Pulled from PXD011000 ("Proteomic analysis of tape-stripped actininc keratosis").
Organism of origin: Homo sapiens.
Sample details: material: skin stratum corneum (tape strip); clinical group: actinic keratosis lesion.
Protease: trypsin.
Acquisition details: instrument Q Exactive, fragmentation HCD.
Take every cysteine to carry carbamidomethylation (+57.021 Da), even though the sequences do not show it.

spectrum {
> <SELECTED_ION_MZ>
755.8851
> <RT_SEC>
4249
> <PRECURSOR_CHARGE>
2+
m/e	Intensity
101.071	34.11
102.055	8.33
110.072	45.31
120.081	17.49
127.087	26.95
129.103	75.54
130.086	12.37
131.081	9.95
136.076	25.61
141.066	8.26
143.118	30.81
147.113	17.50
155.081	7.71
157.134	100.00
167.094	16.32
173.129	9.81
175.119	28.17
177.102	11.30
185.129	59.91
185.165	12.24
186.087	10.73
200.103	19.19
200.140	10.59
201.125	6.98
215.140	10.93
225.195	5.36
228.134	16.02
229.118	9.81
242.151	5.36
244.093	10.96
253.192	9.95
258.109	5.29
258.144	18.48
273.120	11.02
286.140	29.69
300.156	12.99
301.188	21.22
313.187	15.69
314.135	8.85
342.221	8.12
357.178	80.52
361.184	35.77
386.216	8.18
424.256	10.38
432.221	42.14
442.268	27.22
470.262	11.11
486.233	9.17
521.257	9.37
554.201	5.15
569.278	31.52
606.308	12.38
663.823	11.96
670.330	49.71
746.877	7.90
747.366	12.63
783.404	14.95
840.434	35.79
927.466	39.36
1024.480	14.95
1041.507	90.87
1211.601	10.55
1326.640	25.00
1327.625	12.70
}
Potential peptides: {"ALDGINSGITHAGRE": "99%"}
Modifications: none
Calculated mass: 1509.7536 Da
Precursor error: +1.4 ppm
Matched intensity: 62%
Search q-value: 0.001
From protein: Suprabasin (SBSN, Q6UWP8)
Location: 50-64
Taxon: Homo sapiens
Precursor neutral mass: 1509.756 Da
Order taken from the database: A1-L2, G13-E15
Annotated peaks:
102.06  Imm-E
110.07  Imm-H
157.13  a(2)
185.13  b(2)
200.14  internal IN-28
201.13  internal LD-28
215.14  internal IT
228.13  internal IN
229.12  internal LD
258.14  internal SGI
286.14  internal LDG
300.16  b(3)
357.18  b(4)
361.18  y(3)
432.22  y(4)
442.27  a(5)
470.26  b(5)
521.26  y(10)^2
569.28  y(5)
606.31  y(12)^2
663.82  y(13)^2
670.33  y(6)
746.88  parent-18^2
747.37  parent-17^2
783.40  y(7)
840.43  y(8)
927.47  y(9)
1024.48  y(10)-17
1041.51  y(10)
1326.64  y(13)